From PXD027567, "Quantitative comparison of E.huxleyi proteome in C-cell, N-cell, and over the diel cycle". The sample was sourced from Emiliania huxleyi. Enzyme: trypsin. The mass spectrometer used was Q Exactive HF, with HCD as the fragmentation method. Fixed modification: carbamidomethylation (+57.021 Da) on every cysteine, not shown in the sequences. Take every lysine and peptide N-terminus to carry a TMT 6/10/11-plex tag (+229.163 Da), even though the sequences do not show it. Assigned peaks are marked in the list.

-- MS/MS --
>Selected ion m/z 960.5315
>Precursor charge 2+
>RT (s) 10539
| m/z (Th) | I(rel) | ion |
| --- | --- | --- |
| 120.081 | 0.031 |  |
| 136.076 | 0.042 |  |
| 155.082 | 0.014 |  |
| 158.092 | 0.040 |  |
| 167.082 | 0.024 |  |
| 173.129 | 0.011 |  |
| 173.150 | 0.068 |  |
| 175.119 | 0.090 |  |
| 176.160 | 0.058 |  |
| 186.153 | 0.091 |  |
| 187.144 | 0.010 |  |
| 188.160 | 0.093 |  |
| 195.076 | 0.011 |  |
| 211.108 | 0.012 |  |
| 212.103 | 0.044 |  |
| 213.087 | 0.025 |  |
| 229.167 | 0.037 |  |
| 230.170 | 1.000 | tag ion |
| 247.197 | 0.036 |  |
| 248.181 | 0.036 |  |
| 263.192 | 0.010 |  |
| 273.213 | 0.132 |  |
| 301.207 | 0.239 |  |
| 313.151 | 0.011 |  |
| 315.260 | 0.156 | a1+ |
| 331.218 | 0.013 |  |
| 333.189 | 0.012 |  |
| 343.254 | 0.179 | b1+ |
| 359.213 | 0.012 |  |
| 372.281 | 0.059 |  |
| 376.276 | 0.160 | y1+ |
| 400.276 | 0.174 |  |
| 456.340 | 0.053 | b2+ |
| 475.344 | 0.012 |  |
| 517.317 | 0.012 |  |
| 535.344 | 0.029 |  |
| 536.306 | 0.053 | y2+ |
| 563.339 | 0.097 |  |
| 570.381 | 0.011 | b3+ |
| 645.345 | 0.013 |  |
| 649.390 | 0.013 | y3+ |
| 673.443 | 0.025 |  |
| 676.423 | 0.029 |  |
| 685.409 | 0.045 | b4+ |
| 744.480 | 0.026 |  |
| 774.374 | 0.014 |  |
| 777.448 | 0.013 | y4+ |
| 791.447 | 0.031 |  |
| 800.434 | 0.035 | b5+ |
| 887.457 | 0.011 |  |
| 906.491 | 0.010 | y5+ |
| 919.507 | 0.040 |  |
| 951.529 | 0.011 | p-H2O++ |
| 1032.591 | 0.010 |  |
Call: ILNDDTIEQLCK
Estimated confidence: confident
Modifications: only the fixed ones; Formula: C77[13C]8H144N18[15N]2O27S; Monoisotopic mass: 1919.0440 Da; Precursor mass error: +2.3 ppm; Intensity explained: 49%; Observed mass: 1919.048 Da
Looks chimeric with: AVYIDQILPNTEASR, 2+, precursor 960.03. Ions: 175.119 is y1+, 333.189 is y3+, 400.276 is b2+, 563.339 is b3+, 676.423 is b4+, 774.374 is y7+, 791.447 is b5+, 887.457 is y8+, 919.507 is b6+, 1032.591 is b7+